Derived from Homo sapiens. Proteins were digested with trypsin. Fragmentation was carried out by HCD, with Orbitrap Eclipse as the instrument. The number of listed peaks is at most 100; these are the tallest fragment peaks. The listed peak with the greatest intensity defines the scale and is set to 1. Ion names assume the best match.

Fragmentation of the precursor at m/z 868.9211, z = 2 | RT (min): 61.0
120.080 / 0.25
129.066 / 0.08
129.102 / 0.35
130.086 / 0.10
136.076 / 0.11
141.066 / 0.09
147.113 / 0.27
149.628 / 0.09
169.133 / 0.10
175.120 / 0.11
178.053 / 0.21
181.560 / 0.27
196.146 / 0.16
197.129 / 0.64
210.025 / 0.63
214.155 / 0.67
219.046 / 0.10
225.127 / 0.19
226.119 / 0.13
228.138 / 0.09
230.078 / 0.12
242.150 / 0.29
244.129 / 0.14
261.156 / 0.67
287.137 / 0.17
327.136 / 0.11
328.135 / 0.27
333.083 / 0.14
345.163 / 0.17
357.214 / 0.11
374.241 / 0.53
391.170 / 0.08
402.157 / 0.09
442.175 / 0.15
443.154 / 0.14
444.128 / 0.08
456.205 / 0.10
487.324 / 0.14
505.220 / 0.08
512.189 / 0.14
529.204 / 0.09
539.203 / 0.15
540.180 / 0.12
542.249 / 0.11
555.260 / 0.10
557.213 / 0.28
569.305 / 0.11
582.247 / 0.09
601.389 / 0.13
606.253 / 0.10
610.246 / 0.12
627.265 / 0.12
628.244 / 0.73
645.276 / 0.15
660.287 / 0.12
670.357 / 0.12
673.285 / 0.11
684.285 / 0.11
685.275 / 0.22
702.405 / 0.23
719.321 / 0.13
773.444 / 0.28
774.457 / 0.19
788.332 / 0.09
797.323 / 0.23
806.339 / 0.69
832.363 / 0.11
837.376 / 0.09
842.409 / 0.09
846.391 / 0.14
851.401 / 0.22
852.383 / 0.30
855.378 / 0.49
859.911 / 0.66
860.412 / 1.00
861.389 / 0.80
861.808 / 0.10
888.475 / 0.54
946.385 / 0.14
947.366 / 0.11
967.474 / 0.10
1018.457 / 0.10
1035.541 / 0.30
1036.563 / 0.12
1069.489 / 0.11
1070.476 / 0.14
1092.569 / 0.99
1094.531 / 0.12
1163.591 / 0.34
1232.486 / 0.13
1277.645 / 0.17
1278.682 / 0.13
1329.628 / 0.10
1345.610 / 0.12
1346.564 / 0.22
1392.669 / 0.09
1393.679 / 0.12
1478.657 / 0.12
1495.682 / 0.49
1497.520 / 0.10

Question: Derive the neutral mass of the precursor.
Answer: In daltons, 1735.828, from (m/z − 1.00728) × 2.

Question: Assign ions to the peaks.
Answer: {"147.113": "y1 +K", "261.156": "y2 +N", "374.241": "y3 +L", "487.324": "y4 +I", "702.405": "y6 +TN", "773.444": "y7 +A", "888.475": "y8 +D", "1035.541": "y9 +F", "1092.569": "y10 +G", "1163.591": "y11 +A", "1277.645": "y12 +N", "1392.669": "y13 +D", "1495.682": "y14 +C", "242.150": "b2 +QL", "345.163": "b3 +C", "645.276": "b6 +DNA", "129.102": "y1-18", "130.086": "y1-17", "244.129": "y2-17", "357.214": "y3-17", "1478.657": "y14-17", "225.127": "b2-17", "328.135": "b3-17", "442.175": "b4-18", "443.154": "b4-17", "557.213": "b5-17", "627.265": "b6-18", "628.244": "b6-17", "684.285": "b7-18", "946.385": "b9-18", "947.366": "b9-17", "1232.486": "b12-18", "1346.564": "b13-17", "214.155": "a2", "859.911": "prec-18^2", "860.412": "prec-17^2", "129.066": "AG internal", "230.078": "DN internal", "287.137": "ATN internal", "333.083": "CDN internal", "120.080": "immonium F", "1393.679": "y13 iso1"}

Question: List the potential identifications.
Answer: QLCDNAGFDATNILNK (0.99)

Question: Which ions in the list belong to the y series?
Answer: y1, y2, y3, y4, y6, y7, y8, y9, y10, y11, y12, y13 and y14.

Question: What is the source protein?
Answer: T-complex protein 1 subunit eta (CCT7, Q99832), residues 448 to 463.

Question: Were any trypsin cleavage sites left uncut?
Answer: No.